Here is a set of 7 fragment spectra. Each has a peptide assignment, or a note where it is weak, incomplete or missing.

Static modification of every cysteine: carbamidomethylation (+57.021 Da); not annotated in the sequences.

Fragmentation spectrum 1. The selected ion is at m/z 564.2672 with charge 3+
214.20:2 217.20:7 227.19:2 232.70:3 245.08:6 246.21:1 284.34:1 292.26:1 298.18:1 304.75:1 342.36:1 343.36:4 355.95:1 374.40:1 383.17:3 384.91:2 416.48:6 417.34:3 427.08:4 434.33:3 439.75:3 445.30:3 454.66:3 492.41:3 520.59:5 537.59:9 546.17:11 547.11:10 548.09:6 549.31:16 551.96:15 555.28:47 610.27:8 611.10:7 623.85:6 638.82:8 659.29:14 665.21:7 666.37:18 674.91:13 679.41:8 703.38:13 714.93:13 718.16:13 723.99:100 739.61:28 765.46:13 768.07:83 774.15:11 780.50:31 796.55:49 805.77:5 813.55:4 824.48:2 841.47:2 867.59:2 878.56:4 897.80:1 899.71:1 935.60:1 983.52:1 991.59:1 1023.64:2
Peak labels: 824.48 -> y7; 623.85 -> y10^2; 659.29 -> y11^2; 723.99 -> y12^2; 780.50 -> y13^2; 245.08 -> b2; 445.30 -> b4; 867.59 -> b7; 714.93 -> y12-18^2; 555.28 -> b5-18; 703.38 -> b6-17; 217.20 -> a2
Hits:
  MLEAQFFTDTGQHR[+10.0083] - 80%
Measured neutral mass: 1689.780 Da

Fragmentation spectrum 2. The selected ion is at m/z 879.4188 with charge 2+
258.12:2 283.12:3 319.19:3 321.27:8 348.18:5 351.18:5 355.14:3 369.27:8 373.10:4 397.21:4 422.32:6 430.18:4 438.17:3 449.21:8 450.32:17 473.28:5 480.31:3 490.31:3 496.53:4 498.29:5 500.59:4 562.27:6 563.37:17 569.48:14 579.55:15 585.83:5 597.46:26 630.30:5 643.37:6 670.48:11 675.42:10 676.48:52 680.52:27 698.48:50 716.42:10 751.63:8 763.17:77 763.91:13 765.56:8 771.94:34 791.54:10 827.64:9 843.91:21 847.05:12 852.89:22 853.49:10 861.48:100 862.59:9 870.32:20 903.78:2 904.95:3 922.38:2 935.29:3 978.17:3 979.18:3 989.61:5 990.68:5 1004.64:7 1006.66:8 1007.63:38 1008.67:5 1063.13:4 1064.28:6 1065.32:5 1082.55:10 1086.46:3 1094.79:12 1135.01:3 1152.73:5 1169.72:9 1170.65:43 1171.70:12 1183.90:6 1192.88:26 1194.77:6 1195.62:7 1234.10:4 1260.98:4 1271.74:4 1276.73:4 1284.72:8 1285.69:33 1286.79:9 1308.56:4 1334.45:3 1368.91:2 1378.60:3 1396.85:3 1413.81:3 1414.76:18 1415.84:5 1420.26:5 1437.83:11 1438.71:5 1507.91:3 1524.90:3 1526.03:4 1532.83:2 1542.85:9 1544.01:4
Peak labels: 321.27 -> y2; 450.32 -> y3; 563.37 -> y4; 676.48 -> y5; 791.54 -> y6; 1007.63 -> y8; 1170.65 -> y9; 585.83 -> y9^2; 1285.69 -> y10; 643.37 -> y10^2; 1414.76 -> y11; 1542.85 -> y12; 771.94 -> y12^2; 473.28 -> b4; 1082.55 -> b9; 1195.62 -> b10; 1308.56 -> b11; 861.48 -> y7-17; 989.61 -> y8-18; 1152.73 -> y9-18; 763.17 -> y12-18^2; 870.32 -> prec-18^2; 862.59 -> y7-17 13C; 1008.67 -> y8 13C; 1171.70 -> y9 13C; 1286.79 -> y10 13C; 1415.84 -> y11 13C; 1544.01 -> y12 13C
Hits:
  SQQEDYESDILEK[+8.0142]R[+10.0083] - 99%
Mods: a heavy SILAC label on K13 and a heavy SILAC label on R14
Molecular formula: C60[13C]12H114N14[15N]6O30
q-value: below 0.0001
Measured neutral mass: 1756.823 Da

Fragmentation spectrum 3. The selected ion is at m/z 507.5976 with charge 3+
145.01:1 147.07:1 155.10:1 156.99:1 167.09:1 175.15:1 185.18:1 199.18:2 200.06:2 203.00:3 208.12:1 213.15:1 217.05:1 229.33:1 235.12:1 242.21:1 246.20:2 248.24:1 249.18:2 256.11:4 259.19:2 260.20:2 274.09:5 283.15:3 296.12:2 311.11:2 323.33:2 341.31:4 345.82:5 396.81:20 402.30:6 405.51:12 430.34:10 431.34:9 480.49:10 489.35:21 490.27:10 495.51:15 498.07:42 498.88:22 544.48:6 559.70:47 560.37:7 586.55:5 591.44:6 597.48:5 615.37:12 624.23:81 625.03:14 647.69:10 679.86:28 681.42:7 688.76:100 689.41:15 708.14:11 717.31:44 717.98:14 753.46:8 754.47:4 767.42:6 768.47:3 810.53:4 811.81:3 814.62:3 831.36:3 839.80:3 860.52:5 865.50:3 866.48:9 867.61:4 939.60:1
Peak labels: 405.51 -> y3; 591.44 -> y5; 345.82 -> y6^2; 402.30 -> y7^2; 559.70 -> y10^2; 624.23 -> y11^2; 688.76 -> y12^2; 717.31 -> y13^2; 274.09 -> b3; 831.36 -> b8; 615.37 -> y11-18^2; 679.86 -> y12-18^2; 256.11 -> b3-18; 246.20 -> a3
Hits:
  SGEESEVLVADK[+8.0142]NK[+8.0142] - 99%
Mods: a heavy SILAC label on K12 and a heavy SILAC label on K14
Molecular formula: C50[13C]12H105N13[15N]4O26
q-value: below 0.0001
Measured neutral mass: 1519.771 Da

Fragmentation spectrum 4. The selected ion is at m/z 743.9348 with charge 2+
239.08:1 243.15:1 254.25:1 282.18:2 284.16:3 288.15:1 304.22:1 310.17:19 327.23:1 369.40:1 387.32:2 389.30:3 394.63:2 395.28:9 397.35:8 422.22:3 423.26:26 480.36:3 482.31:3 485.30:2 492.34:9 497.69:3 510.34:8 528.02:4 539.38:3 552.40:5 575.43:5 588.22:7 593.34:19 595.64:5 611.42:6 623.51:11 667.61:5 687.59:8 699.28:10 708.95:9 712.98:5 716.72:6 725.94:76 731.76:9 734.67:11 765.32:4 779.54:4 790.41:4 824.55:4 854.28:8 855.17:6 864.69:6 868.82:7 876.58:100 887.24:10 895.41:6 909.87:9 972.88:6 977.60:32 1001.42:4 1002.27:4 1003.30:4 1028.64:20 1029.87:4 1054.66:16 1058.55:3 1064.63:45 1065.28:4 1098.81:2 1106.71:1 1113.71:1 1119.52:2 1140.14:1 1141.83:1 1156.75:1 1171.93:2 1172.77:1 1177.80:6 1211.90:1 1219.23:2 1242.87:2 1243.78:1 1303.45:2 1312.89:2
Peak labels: 389.30 -> y3; 552.40 -> y4; 623.51 -> y5; 779.54 -> y7; 876.58 -> y8; 977.60 -> y9; 1064.63 -> y10; 1177.80 -> y11; 310.17 -> b3; 423.26 -> b4; 510.34 -> b5; 611.42 -> b6; 864.69 -> b9; 1312.89 -> b13; 480.36 -> y9-18^2; 492.34 -> b5-18; 593.34 -> b6-18; 395.28 -> a4; 482.31 -> a5
Hits:
  [+26.0157]-LGIISTPGVAYLTR - 85%
Mods: an acetaldehyde adduct on the N-terminus
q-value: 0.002
Measured neutral mass: 1485.855 Da

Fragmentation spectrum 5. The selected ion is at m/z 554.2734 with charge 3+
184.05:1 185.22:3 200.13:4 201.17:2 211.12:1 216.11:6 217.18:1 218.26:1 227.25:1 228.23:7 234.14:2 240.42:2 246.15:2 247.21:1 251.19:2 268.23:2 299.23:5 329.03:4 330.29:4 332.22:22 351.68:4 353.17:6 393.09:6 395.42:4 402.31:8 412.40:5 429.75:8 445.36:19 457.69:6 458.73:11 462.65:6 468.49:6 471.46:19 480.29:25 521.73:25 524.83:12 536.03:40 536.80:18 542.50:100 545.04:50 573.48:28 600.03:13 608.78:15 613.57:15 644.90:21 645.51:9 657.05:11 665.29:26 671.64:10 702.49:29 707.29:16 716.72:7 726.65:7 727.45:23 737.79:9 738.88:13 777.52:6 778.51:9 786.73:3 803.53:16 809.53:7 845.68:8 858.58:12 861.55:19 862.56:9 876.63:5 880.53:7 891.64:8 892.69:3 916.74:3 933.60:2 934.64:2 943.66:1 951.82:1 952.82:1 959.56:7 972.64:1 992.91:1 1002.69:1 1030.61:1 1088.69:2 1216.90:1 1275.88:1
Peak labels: 185.22 -> y1; 332.22 -> y2; 445.36 -> y3; 573.48 -> y4; 702.49 -> y5; 803.53 -> y6; 402.31 -> y6^2; 934.64 -> y7; 524.83 -> y8^2; 395.42 -> b3; 727.45 -> b6; 858.58 -> b7; 429.75 -> b7^2; 959.56 -> b8; 480.29 -> b8^2; 1088.69 -> b9; 545.04 -> b9^2; 608.78 -> b10^2; 665.29 -> b11^2; 471.46 -> b8-18^2; 536.03 -> b9-18^2; 600.03 -> b10-18^2; 738.88 -> b12^2 or y12-18^2
Hits:
  R[+10.0083]VESMNMTEQIFR[+10.0083] - 99%
Mods: a heavy SILAC label on R1 and a heavy SILAC label on R13
Molecular formula: C56[13C]12H113N13[15N]8O22S2
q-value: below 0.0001
Measured neutral mass: 1659.798 Da

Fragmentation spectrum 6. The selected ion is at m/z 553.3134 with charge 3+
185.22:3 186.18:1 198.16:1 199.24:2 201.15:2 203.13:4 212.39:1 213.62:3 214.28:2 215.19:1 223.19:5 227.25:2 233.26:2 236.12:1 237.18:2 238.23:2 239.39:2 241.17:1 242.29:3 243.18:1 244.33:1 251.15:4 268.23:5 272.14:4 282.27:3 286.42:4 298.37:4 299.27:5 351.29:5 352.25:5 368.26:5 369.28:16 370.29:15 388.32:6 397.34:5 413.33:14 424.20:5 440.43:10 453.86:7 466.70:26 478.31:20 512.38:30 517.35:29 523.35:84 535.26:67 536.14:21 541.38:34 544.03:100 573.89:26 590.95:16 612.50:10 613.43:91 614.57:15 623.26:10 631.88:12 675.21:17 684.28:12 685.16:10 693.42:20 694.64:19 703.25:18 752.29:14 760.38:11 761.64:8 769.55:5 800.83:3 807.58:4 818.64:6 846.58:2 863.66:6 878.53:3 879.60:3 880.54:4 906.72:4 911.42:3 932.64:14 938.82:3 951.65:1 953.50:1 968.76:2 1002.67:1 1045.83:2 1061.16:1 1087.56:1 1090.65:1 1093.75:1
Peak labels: 185.22 -> y1; 299.27 -> y2; 413.33 -> y3; 512.38 -> y4; 613.43 -> y5; 590.95 -> y11^2; 478.31 -> b4; 761.64 -> b7; 818.64 -> b8; 932.64 -> b9; 466.70 -> b9^2; 1045.83 -> b10; 523.35 -> b10^2; 573.89 -> b11^2; 623.26 -> b12^2; 282.27 -> y2-17; 880.54 -> y8-17; 440.43 -> y8-18^2; 351.29 -> a3; 614.57 -> y5 13C
Hits:
  VR[+10.0083]LVPGEGNITVNNR[+10.0083] - 99%
Mods: a heavy SILAC label on R2 and a heavy SILAC label on R15
Molecular formula: C57[13C]12H120N16[15N]8O22
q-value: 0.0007
Measured neutral mass: 1656.918 Da

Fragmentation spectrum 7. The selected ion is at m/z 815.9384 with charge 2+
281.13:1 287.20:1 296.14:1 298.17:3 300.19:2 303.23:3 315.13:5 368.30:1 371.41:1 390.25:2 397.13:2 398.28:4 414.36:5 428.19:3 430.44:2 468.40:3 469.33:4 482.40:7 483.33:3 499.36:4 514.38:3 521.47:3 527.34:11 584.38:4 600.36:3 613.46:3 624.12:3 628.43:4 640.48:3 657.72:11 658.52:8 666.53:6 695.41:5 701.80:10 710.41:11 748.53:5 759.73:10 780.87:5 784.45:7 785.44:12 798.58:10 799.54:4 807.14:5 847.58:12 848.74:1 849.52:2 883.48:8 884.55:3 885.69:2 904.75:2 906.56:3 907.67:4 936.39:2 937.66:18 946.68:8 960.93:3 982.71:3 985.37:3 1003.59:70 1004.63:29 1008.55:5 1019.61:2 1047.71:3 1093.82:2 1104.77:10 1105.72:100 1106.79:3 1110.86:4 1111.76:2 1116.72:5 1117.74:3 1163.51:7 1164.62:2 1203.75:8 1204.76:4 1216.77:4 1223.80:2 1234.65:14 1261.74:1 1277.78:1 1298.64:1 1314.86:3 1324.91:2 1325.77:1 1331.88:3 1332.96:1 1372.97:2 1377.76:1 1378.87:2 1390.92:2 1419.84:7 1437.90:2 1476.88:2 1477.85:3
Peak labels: 468.40 -> y4; 640.48 -> y6; 906.56 -> y8; 1003.59 -> y9; 1116.72 -> y10; 1203.75 -> y11; 1331.88 -> y12; 666.53 -> y12^2; 759.73 -> y13^2; 428.19 -> b3; 628.43 -> b5; 1163.51 -> b10; 1377.76 -> b12; 1476.88 -> b13; 657.72 -> y12-18^2; 600.36 -> a5; 1004.63 -> y9 13C; 1117.74 -> y10 13C; 1164.62 -> b10 13C; 1204.76 -> y11 13C; 1332.96 -> y12 13C; 1477.85 -> b13 13C
Hits:
  IWQSLPHEGDTIVK[+8.0142] - 99%
Mods: a heavy SILAC label on K14
Molecular formula: C68[13C]6H115N17[15N]2O22
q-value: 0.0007
Measured neutral mass: 1629.862 Da

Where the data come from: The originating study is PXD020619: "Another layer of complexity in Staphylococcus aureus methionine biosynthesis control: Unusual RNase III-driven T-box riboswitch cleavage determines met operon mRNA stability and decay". The sample material stems from Staphylococcus aureus subsp. aureus str. Newman. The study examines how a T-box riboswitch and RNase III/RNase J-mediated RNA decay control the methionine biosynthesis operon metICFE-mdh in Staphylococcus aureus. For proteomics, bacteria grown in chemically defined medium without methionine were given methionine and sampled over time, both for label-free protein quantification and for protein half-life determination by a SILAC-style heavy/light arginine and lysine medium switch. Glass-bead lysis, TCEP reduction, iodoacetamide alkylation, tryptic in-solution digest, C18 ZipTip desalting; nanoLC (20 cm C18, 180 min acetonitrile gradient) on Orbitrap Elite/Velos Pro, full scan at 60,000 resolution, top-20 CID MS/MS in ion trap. The peptides result from digestion with trypsin. Fragments were measured at unit resolution, so match them within 0.5 m/z.